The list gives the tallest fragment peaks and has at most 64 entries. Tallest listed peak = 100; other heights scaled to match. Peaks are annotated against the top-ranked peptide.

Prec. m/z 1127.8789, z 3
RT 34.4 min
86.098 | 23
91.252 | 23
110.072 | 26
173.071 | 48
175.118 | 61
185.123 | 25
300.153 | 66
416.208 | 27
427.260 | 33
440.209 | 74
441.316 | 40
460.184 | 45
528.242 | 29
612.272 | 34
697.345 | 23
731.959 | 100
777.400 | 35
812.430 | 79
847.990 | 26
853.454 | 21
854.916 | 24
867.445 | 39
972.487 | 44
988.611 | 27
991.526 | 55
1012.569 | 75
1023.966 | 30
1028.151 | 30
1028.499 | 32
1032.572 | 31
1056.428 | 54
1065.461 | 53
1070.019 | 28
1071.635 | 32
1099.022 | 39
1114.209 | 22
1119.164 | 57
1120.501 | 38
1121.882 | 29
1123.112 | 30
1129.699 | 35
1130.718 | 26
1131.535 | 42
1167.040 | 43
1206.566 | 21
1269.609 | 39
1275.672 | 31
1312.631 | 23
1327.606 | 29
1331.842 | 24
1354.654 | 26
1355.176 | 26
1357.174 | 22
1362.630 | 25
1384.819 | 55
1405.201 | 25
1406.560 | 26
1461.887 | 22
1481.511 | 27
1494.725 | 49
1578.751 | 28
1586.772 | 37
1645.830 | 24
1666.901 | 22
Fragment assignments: no assignments
Candidate: no peptide assigned
Neutral mass: 3380.615 Da

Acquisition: The protease here was trypsin. The spectra were recorded with CID fragmentation.